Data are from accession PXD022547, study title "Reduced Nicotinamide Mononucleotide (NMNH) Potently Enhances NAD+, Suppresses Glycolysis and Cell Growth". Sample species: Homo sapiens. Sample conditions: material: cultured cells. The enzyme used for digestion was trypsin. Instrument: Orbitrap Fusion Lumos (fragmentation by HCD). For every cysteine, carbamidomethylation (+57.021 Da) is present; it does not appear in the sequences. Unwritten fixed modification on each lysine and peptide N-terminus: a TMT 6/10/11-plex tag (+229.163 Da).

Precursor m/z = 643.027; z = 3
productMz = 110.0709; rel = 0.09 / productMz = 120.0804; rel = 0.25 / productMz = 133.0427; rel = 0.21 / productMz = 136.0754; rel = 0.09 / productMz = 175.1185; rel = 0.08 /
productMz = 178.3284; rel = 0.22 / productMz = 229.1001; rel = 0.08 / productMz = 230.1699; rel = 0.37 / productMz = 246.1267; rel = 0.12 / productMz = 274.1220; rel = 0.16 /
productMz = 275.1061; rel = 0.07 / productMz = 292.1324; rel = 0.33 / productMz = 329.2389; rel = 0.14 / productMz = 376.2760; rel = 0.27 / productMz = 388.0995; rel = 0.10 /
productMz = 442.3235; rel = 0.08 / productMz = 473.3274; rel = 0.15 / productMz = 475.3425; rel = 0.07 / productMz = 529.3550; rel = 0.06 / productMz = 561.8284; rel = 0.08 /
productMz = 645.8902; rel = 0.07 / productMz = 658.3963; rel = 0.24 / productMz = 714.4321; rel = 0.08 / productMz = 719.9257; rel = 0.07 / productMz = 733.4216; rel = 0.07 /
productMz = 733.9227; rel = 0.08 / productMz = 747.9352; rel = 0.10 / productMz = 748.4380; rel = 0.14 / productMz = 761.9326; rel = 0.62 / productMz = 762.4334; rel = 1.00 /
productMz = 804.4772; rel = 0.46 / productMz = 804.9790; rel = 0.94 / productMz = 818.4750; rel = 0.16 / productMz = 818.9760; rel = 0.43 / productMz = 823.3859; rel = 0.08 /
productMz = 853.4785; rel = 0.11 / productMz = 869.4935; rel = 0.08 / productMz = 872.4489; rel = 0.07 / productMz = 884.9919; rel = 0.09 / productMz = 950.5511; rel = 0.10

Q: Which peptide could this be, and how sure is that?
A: VLSEPNPRPVFGICL, 99%

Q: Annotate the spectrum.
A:
F immonium 120.0804
C(cam) immonium 133.0427
intact tag 230.1699
y(2)-18 274.1220
y(2) 292.1324
b(1) 329.2389
b(2) 442.3235
b(3) 529.3550
b(8)^2+ 561.8284
b(4) 658.3963
b(11)^2+ 733.4216
b(11)^2+ isotope 733.9227
b(12)^2+ 761.9326
b(12)^2+ isotope 762.4334
b(13)^2+ 818.4750
b(6) 869.4935

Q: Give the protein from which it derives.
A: Multifunctional protein CAD (CAD, P27708), residues 239 to 253.

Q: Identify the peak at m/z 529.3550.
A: The ion b(3) gives the peak at m/z 529.3550; it corresponds to the first 3 residues (VLS), charge 1+.

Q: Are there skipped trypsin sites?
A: No.